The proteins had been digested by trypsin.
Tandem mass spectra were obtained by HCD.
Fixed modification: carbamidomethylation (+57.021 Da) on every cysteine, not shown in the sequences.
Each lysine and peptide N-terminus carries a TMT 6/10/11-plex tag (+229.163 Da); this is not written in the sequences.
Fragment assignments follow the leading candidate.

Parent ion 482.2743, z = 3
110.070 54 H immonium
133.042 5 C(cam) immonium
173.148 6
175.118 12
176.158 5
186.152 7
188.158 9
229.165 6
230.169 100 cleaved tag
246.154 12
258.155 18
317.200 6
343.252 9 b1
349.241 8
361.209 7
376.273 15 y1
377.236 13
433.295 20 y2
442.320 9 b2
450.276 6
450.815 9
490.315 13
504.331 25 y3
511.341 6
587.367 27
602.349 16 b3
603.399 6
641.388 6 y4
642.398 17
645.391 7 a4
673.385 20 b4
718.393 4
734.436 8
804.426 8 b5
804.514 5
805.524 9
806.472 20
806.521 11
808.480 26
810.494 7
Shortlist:
1. IVCAMHAGK 99%
Chemical formula: C57[13C]8H111N15[15N]2O15S2
Calculated mass: 1443.8096 Da
Mass error: -5.9 ppm
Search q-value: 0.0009